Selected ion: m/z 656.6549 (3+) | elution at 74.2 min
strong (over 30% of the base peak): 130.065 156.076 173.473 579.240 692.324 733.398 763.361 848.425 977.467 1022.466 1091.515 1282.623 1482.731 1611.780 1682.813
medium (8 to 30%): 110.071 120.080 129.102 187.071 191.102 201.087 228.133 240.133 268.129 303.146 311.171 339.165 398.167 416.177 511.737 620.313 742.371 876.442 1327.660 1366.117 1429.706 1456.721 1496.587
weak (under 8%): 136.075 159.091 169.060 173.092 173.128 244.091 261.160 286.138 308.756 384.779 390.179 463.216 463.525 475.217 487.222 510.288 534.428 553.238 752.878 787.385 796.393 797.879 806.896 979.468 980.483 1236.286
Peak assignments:
156.076: y1 +H
303.146: y2 +F
390.179: y3 +S
553.238: y4 +Y
463.216: y7^2 +RTD
1022.466: y8 +P
511.737: y8^2
1282.623: y10 +FL
1482.731: y12 +SL
1611.780: y13 +E
1682.813: y14 +A
187.071: b2 +EG
286.138: b3 +V
797.879: y13-NH3^2
169.060: b2-H2O
268.129: b3-H2O
339.165: b4-H2O
173.092: int(AE-CO)
201.087: int(AE)
228.133: int(GVA)
261.160: int(LF)
398.167: int(YSF)
110.071: imm(H)
120.080: imm(F)
136.075: imm(Y)
Proposed peptide: EGVAESLFLPRTDYSFH
Reliability: confident
Chemical formula: C90H130N22O28; Calculated mass: 1966.9425 Da; Precursor mass error: +0.2 ppm; Intensity explained: 46%; Protein: HLA class II histocompatibility antigen, DP alpha 1 chain (HLA-DPA1, P20036); Residues: 161-177; Protein's organism: Homo sapiens; Measured neutral mass: 1966.943 Da

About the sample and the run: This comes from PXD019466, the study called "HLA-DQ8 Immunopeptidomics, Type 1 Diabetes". Biological source: Homo sapiens. Sample conditions: material: B lymphoblastoid cells (EBV-transformed), HLA-DQ8 immunopurified peptides; extract: anti-HLA-DQ immunoaffinity, acid elution. The peptides were not produced by a protease digestion step. Which instrument? Orbitrap Fusion.